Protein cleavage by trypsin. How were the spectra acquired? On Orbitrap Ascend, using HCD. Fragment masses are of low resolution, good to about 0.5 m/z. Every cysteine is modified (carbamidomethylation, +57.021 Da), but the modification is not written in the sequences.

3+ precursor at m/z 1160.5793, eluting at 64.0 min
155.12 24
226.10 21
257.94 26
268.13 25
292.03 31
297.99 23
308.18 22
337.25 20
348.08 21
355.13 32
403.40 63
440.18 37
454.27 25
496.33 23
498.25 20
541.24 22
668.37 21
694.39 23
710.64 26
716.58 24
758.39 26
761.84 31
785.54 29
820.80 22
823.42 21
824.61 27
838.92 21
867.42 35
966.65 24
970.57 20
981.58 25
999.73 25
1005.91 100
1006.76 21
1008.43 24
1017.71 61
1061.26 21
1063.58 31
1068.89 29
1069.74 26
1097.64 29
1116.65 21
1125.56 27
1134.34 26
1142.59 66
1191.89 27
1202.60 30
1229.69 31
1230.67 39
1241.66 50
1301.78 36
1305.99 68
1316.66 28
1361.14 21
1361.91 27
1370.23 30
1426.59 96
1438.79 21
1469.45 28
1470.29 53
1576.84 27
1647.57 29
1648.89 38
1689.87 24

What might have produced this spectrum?
WSGPLSLQEVDEQPQHPLHVTYAGAAVDELGK[Label:13C(6)15N(2)]
Est. probability: 0.99
Alternatives: nothing close

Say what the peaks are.
155.12 y1
308.18 y3-17
454.27 y4
541.24 b5
668.37 y6
867.42 y9
970.57 a9
981.58 b9-17
1005.91 y19(2+)
1061.26 y20-18(2+)
1097.64 b10
1125.56 y21-18(2+)
1191.89 y22(2+)
1202.60 y12
1241.66 y23(2+)
1301.78 y13
1305.99 y24(2+)
1361.14 y25-18(2+)
1370.23 y25(2+)
1426.59 y26(2+)
1438.79 y14
1470.29 y27(2+)
1647.57 y31(2+)
1648.89 y16

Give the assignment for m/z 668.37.
At m/z 668.37: y6, corresponding to the last 6 residues (VDELGK), charge 1+.